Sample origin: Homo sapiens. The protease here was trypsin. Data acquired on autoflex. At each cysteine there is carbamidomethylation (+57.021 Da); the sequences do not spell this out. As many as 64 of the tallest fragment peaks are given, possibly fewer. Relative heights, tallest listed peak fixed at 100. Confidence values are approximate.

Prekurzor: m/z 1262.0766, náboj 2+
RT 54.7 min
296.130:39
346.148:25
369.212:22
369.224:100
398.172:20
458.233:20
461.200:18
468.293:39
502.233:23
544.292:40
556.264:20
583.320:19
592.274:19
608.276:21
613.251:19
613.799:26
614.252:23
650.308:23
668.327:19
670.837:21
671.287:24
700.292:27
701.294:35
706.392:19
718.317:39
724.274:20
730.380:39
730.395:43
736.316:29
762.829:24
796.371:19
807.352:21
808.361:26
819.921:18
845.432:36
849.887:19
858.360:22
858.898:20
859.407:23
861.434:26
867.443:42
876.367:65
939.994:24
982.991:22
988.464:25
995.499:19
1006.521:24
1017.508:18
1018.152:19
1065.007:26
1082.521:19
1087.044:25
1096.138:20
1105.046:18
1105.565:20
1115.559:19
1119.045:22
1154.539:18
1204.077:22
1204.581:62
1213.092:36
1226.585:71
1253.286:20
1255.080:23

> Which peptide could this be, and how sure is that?
ESPFSTSAS[+79.9663]PLLSGSQHFDVPPR (98%)

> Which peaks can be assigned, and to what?
369.224 → y3
461.200 → b4
468.293 → y4
583.320 → y5
613.799 → y11++
718.317 → b7-H2O
730.395 → y6
736.316 → b7
807.352 → b8
845.432 → y16-H3PO4++
849.887 → y15-H2O++
858.898 → y15++
859.407 → y15++ 13C
867.443 → y7
876.367 → b9-H3PO4
982.991 → y19-H3PO4++
988.464 → y18++
995.499 → y8
1082.521 → y9
1105.046 → y21-H3PO4++
1213.092 → p-H3PO4++
1226.585 → y11

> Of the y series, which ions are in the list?
y3, y4, y5, y6, y7, y8, y9, y11, y15 and y18.